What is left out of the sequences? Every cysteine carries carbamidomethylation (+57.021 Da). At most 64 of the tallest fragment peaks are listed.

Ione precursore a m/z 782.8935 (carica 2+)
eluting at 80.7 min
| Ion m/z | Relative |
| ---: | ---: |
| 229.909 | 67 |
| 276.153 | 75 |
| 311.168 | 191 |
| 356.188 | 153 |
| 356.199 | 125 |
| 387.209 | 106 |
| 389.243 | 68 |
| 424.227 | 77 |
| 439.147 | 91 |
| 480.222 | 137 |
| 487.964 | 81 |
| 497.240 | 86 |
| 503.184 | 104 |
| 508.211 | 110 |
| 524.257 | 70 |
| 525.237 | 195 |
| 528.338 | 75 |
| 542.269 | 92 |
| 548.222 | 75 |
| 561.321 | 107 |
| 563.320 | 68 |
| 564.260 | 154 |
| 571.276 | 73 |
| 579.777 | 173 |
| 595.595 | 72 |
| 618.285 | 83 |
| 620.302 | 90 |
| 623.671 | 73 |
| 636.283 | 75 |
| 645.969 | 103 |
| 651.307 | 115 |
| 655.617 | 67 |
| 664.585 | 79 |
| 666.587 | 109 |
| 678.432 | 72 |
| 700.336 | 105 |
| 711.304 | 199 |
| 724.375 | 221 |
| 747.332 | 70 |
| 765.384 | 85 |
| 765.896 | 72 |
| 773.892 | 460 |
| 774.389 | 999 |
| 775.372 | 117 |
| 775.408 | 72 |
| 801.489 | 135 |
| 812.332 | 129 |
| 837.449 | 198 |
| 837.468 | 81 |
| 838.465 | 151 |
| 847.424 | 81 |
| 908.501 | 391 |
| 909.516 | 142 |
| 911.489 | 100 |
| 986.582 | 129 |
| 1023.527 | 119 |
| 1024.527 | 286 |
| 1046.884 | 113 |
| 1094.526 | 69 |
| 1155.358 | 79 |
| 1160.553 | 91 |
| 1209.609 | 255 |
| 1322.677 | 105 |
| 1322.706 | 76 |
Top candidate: QNLWDALYTALEK - 99%
Calculated mass: 1563.7933 Da; Precursor mass error: -13.3 ppm; Intensity explained: 41%; Bond coverage: 9 of 12; Precursor neutral mass: 1563.772 Da; Residues whose order the peaks leave open: Q1-N2, T9-A10, E12-K13
Assigned peaks: 276.153 (y2+), 356.188 (b3+), 389.243 (y3+), 524.257 (b4-H2O+), 525.237 (b4-NH3+), 542.269 (b4+), 561.321 (y5+), 711.304 (b6-NH3+), 724.375 (y6+), 773.892 (parent-H2O++), 774.389 (parent-NH3++), 837.468 (y7+), 908.501 (y8+), 1023.527 (y9+), 1209.609 (y10+), 1322.706 (y11+)

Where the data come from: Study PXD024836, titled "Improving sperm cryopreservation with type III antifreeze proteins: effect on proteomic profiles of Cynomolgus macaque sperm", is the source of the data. Recorded for this sample: organism: Macaca fascicularis; material: sperm. enzyme=trypsin. These spectra were measured on timsTOF Pro.